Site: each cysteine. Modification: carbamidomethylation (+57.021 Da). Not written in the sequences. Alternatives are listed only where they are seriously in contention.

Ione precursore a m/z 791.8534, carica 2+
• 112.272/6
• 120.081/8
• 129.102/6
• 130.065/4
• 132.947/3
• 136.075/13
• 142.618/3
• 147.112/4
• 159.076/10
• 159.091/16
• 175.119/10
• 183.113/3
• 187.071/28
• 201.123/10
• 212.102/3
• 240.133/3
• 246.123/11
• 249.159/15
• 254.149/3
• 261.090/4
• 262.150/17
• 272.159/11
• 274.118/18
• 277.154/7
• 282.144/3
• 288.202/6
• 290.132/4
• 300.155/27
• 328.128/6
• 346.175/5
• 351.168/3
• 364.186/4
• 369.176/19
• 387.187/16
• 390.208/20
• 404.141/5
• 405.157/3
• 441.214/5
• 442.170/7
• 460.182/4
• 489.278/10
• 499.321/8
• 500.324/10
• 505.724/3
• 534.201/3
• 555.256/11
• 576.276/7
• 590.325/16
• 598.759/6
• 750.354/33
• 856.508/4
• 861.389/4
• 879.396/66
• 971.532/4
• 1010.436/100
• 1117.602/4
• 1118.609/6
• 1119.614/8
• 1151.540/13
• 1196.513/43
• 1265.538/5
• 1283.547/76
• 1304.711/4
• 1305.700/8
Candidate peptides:
#1 DAISWMECTVQSR: very high
Elemental formula: C65H103N19O23S2
Matched intensity: 75%
Bonds covered: 11 of 12
Residues whose order the peaks leave open: D1-A2
Assigned peaks:
- 159.076: a2
- 159.091: W immonium
- 175.119: y1
- 183.113: IS-18 internal
- 187.071: b2
- 201.123: IS internal
- 246.123: SW-28 internal
- 261.090: ME internal
- 262.150: y2
- 272.159: a3
- 274.118: SW internal
- 282.144: b3-18
- 300.155: b3
- 369.176: b4-18
- 387.187: b4
- 390.208: y3
- 405.157: SWM internal
- 489.278: y4
- 505.724: y8^2
- 534.201: SWME internal
- 555.256: b5-18
- 590.325: y5
- 598.759: y9^2
- 750.354: y6
- 861.389: y7-18
- 879.396: y7
- 1010.436: y8
- 1196.513: y9
- 1265.538: y10-18
- 1283.547: y10

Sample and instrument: Sampled organism(s): Marchantia polymorpha. Sample conditions: run type: fraction series; material: thallus with rhizoids; pooled conditions: Tak-1, Tak-2, Mpfer-1, Mpmri-1; extract: strong cation exchange fractionation; fraction: SCX fraction 7. Enzyme used for proteolysis: trypsin. Which instrument and fragmentation? Q Exactive Plus and HCD.